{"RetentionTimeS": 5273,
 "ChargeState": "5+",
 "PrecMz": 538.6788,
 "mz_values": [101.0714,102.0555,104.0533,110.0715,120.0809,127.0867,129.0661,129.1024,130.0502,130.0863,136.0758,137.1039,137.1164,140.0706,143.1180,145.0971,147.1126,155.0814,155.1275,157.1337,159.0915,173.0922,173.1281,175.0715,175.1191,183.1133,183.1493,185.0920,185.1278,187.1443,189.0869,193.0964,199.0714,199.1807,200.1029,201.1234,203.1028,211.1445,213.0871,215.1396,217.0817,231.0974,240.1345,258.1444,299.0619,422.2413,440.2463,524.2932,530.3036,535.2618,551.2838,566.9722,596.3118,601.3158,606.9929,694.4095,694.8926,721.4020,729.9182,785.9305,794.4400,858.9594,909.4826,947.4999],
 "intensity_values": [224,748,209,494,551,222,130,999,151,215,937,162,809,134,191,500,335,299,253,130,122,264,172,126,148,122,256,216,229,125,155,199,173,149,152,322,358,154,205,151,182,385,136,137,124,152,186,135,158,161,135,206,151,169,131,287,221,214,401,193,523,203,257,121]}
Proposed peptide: TAGPLESSETEEASQLKERLEKEK (confidence 0.90)
Calculated monoisotopic mass: 2688.3454 Da; Precursor mass error: +4.5 ppm; Intensity explained: 36%; Backbone bonds with an ion: 7 of 23; Taxon: Homo sapiens; Neutral mass: 2688.358 Da; Residues whose order the peaks leave open: T1-A2, G3-L5, E6-E9, A13-E23
Fragment assignments:
mz,ion
147.1126,y1
729.9182,y12^2
794.4400,y13^2
858.9594,y14^2
909.4826,y15^2
173.0922,b2
440.2463,b5
129.1024,y1-H2O
130.0863,y1-NH3
258.1444,y2-H2O
721.4020,y12-NH3^2
785.9305,y13-NH3^2
155.0814,b2-H2O
422.2413,b5-H2O
551.2838,b6-H2O
145.0971,a2
101.0714,imm(Q)
102.0555,imm(E)

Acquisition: The sample was prepared from Homo sapiens. Recorded for this sample: material: breast tumour tissue (FFPE) spiked with super-SILAC mix. Digestion protease: trypsin. The experiment used HCD for fragmentation.